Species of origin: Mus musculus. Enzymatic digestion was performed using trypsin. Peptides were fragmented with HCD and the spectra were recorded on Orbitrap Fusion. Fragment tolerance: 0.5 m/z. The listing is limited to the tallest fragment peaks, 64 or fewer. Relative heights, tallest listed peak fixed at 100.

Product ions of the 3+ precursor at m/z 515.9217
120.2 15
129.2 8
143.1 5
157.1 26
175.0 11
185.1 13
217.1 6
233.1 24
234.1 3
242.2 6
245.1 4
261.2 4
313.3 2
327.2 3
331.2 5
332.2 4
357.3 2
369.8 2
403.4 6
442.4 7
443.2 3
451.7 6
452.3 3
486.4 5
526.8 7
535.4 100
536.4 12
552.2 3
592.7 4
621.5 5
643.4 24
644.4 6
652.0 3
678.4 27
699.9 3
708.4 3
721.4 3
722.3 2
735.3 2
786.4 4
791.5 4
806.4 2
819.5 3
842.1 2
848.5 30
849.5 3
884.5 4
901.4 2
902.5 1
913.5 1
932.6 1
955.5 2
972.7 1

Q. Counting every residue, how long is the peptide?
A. 12 residues.

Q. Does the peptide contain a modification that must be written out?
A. Modifications to report: none.

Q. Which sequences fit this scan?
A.
* FITDPAYFMERR, probability 99%

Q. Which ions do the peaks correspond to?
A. 120.2 F immonium, 157.1 y1-H2O, 175.0 y1, 233.1 a2, 261.2 b2, 331.2 y2, 369.8 y5 2+, 535.4 y8 2+, 592.7 y9 2+, 643.4 y10 2+, 699.9 y11 2+, 721.4 y5-NH3, 722.3 y5-NH3 M+1, 901.4 y6, 902.5 y6 M+1, 955.5 b8

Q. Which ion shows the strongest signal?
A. That peak, m/z 535.4, is y8 2+: the last 8 residues (PAYFMERR), charge 2+.

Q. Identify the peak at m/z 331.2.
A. m/z 331.2 is labelled y2, which refers to the last 2 residues (RR), charge 1+.

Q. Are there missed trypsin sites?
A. The number of missed sites is 1: after R11.